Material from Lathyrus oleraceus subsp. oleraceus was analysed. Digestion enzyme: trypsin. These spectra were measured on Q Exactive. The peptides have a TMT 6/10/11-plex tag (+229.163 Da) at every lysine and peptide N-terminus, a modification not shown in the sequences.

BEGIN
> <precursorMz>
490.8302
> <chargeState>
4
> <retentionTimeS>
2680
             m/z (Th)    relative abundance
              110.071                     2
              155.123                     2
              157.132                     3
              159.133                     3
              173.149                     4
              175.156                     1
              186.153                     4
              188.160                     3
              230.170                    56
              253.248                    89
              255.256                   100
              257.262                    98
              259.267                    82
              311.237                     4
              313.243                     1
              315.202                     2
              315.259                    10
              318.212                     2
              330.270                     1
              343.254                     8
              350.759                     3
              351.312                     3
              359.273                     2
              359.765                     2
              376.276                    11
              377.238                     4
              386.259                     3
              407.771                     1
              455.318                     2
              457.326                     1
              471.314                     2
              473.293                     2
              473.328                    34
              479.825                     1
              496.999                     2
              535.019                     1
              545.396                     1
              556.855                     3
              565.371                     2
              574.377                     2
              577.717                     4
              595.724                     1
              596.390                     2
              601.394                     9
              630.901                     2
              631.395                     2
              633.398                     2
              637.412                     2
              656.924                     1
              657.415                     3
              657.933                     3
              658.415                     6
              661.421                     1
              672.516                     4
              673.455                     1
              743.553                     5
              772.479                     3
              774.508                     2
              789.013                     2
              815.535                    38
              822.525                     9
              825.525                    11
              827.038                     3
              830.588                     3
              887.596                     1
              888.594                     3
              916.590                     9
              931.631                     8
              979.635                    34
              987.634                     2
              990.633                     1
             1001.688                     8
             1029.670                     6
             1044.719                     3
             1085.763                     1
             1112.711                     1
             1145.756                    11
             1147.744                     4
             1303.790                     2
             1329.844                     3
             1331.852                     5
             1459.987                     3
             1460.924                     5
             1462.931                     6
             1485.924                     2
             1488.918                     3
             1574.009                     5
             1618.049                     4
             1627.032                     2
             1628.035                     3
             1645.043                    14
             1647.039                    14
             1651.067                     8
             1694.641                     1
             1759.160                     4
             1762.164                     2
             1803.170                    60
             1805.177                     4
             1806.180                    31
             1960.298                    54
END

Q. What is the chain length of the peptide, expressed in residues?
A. It contains 9 residues.

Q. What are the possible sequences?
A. IKDTITKPK (very high)

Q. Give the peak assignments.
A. 230.170 whole tag; 315.259 a1; 343.254 b1; 350.759 b2 2+; 376.276 y1; 455.318 y2-H2O; 473.328 y2; 556.855 b6-H2O 2+; 630.901 y7 2+; 672.516 a2; 815.535 b3; 830.588 y3; 888.594 a4; 916.590 b4; 931.631 y4; 1029.670 b5; 1044.719 y5; 1112.711 b6-H2O; 1145.756 y6; 1618.049 y8; 1960.298 precursor

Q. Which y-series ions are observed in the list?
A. y1, y2, y3, y4, y5, y6, y7 and y8.

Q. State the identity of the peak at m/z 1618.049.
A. That peak, m/z 1618.049, is y8: the last 8 residues (KDTITKPK), charge 1+.

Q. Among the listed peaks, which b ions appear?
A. b1, b2, b3, b4 and b5.

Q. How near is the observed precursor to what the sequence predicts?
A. The calculated m/z equals 490.8299; accordingly, the error equals +0.7 ppm.